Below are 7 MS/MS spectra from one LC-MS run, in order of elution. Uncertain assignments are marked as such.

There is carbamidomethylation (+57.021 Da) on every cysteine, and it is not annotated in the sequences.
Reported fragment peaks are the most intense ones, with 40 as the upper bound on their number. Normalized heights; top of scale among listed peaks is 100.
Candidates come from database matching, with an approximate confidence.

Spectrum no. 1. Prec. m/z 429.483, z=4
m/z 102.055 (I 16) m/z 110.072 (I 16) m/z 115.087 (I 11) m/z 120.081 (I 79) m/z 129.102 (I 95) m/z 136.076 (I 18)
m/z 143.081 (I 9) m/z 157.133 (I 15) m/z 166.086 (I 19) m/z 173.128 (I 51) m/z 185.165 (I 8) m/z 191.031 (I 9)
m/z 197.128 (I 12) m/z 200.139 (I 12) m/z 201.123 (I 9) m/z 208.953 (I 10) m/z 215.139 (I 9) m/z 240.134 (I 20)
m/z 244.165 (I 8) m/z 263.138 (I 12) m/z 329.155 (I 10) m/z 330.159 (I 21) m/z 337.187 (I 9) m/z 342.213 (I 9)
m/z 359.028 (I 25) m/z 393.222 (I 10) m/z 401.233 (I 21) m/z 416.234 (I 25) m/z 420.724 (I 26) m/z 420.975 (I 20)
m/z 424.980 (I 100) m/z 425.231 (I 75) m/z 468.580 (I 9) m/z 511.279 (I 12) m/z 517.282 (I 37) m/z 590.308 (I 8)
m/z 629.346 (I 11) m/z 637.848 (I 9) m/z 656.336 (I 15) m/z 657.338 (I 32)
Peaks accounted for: -
Rank 1: not identified

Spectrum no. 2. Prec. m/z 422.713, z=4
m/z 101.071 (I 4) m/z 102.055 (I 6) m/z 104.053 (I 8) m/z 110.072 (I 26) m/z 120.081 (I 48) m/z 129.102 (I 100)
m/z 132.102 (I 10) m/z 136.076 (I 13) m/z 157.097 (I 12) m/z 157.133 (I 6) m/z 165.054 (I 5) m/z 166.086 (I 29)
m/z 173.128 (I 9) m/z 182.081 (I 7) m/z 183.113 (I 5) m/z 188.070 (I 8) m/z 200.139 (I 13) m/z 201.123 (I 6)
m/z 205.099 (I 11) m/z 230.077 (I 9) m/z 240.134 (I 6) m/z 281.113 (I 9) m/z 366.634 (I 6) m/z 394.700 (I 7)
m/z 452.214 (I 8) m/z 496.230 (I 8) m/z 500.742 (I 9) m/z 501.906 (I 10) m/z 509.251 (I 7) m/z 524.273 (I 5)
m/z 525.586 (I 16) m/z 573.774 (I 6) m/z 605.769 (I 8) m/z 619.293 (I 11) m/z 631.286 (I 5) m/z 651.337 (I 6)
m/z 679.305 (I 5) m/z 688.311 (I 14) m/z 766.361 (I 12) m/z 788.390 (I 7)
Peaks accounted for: {"166.086": "y1 +F", "281.113": "y2 +D", "651.337": "y5 +EKL", "788.390": "y6 +H", "394.700": "y6(2+)", "509.251": "y9(2+) +GAT", "573.774": "y10(2+) +E", "631.286": "y11(2+) +D", "688.311": "y12(2+) +N", "501.906": "y13(3+) +K", "525.586": "y14(3+) +A", "500.742": "y9-NH3(2+)", "679.305": "y12-H2O(2+)", "157.133": "a2", "200.139": "internal AK", "230.077": "internal ND", "102.055": "E immonium", "110.072": "H immonium", "120.081": "F immonium"}
Rank 1: IAKNDEGATHEKLDF (confidence 0.99)

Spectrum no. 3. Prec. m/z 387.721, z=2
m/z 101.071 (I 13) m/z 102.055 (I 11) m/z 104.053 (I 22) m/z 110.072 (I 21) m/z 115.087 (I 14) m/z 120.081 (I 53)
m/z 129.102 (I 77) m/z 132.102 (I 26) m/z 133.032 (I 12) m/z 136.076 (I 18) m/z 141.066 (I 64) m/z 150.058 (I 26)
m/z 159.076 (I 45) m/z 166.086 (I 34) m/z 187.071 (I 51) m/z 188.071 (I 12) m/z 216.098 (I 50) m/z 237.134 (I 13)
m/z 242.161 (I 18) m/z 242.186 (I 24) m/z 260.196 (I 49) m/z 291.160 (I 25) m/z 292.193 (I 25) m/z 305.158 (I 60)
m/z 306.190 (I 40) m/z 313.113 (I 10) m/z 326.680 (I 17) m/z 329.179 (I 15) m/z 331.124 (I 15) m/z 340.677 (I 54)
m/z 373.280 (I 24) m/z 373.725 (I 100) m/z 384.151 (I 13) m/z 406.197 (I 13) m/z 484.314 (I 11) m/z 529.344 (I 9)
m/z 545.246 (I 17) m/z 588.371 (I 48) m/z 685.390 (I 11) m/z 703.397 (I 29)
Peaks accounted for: {"132.102": "y1 +L", "260.196": "y2 +K", "373.280": "y3 +I", "588.371": "y5 +SQ", "703.397": "y6 +D", "187.071": "b2 +AD", "242.186": "y2-H2O", "484.314": "y4-NH3", "685.390": "y6-H2O", "384.151": "b4-H2O", "159.076": "a2", "313.113": "internal DSQ-H2O", "329.179": "internal SQI", "331.124": "internal DSQ", "101.071": "Q immonium"}
Rank 1: ADSQIKL (confidence 0.90)

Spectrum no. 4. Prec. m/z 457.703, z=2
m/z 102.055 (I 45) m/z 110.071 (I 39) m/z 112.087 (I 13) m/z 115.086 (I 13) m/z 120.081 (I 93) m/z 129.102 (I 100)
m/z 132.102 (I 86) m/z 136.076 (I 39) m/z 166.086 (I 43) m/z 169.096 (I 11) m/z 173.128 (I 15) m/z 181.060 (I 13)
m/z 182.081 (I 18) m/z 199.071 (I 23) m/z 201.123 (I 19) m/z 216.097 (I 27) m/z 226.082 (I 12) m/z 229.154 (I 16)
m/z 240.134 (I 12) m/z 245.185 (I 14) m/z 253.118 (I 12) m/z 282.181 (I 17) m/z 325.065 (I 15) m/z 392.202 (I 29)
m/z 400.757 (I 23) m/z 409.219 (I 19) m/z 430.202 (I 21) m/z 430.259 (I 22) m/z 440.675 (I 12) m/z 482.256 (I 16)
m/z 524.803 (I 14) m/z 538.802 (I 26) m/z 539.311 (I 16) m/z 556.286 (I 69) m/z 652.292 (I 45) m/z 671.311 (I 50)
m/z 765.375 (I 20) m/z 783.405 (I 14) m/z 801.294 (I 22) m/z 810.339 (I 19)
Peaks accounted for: {"166.086": "y1 +F", "253.118": "y2 +S", "409.219": "y3 +R", "556.286": "y4 +F", "671.311": "y5 +D", "226.082": "b2-H2O", "216.097": "a2", "112.087": "R-NH3 immonium", "120.081": "F immonium"}
Rank 1: DQDFRSF (confidence 0.50) or NEDFRSF (confidence 0.40)
More than one peptide fits the precursor and some of the fragments.

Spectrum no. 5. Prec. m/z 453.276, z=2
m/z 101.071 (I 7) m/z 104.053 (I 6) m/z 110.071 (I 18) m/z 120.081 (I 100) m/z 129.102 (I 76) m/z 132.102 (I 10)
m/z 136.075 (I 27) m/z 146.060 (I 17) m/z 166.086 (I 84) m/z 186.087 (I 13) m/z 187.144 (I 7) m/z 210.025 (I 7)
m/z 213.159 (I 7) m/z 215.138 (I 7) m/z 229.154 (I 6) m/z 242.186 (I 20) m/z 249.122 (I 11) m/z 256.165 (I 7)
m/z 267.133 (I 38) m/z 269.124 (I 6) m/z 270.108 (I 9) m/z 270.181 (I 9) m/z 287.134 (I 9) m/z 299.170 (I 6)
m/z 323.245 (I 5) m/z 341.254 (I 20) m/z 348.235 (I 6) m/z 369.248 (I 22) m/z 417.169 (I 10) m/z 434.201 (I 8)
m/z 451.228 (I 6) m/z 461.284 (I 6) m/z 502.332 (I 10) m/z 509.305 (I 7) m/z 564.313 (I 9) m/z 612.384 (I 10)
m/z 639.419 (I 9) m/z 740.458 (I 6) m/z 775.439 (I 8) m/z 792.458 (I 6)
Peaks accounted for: {"166.086": "y1 +F", "267.133": "y2 +T", "792.458": "y7", "242.186": "b2 +LK", "341.254": "b3 +V", "639.419": "b6 +LGQ", "249.122": "y2-H2O", "434.201": "y4-H2O", "775.439": "y7-NH3", "323.245": "b3-H2O", "186.087": "internal GQ", "213.159": "internal VL", "269.124": "internal GQT-H2O", "270.181": "internal VLG", "287.134": "internal GQT", "299.170": "internal LGQ", "101.071": "Q immonium", "120.081": "F immonium"}
Rank 1: LKVLGQTF (confidence 0.85) or something else (confidence 0.15)

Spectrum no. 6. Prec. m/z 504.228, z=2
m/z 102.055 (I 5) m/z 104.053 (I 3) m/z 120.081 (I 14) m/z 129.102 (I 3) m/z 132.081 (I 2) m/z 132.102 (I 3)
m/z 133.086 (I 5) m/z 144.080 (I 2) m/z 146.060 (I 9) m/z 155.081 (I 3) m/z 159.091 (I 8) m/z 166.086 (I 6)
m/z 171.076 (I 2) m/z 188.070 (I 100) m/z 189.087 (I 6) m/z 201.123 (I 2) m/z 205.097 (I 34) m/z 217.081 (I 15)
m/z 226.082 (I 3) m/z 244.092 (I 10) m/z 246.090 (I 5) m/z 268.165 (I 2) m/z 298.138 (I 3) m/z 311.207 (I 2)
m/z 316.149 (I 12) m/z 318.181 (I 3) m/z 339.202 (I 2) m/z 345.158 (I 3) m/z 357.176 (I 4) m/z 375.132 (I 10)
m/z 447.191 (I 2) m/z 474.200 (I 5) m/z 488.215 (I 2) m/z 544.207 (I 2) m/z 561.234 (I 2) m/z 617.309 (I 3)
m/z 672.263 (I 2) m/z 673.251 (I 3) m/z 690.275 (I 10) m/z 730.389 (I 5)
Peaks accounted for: {"205.097": "y1 +W", "318.181": "y2 +I", "217.081": "b2 +SE", "316.149": "b3 +V", "447.191": "b4 +M", "561.234": "b5 +N", "690.275": "b6 +E", "298.138": "b3-H2O", "544.207": "b5-NH3", "672.263": "b6-H2O", "673.251": "b6-NH3", "189.087": "a2", "345.158": "internal VMN", "357.176": "internal NEI", "375.132": "internal MNE", "474.200": "internal EVMN", "488.215": "internal MNEI", "102.055": "E immonium", "104.053": "M immonium", "159.091": "W immonium"}
Rank 1: SEVMNEIW (confidence 0.99)

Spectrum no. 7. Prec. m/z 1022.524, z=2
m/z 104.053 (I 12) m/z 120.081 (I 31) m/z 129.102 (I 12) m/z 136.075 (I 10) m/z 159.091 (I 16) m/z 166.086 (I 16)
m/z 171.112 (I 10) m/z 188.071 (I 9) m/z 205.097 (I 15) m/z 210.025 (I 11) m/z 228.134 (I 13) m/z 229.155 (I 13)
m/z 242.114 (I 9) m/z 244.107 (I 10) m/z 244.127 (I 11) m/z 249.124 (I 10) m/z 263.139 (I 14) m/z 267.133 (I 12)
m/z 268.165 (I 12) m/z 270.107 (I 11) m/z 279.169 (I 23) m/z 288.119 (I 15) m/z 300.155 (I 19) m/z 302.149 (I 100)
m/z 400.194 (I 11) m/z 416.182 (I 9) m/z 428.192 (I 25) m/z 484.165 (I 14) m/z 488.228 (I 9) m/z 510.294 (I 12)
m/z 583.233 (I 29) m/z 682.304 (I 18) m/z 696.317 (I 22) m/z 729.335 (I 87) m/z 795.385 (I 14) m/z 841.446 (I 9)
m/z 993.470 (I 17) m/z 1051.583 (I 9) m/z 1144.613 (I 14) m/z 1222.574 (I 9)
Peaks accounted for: {"166.086": "y1 +F", "267.133": "y2 +T", "993.470": "y9", "171.112": "b2 +VA", "300.155": "b3 +E", "841.446": "b8", "1051.583": "b10 +PL", "249.124": "y2-H2O", "120.081": "F immonium"}
Rank 1: VAEVSLQNPLPVALEGCTF (confidence 0.90)

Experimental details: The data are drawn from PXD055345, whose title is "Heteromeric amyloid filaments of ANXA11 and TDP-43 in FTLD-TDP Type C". The sample was sourced from Homo sapiens. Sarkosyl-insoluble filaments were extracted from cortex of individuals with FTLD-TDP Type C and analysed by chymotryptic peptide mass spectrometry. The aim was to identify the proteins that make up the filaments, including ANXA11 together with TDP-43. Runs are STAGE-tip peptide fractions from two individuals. Sarkosyl-insoluble filaments, HFIP disassembly, urea, reduction/alkylation, chymotrypsin digestion, STAGE-tip fractionation (5-60% MeCN), nanoLC C18, Q Exactive Plus, DDA top15. Experimental condition: material: prefrontal cortex, sarkosyl-insoluble filament extract; clinical group: FTLD-TDP type C; extract: sarkosyl-insoluble, chymotrypsin digest; fraction: 1. Proteins were proteolysed with chymotrypsin. Fragmentation was carried out by HCD, with Q Exactive Plus as the instrument.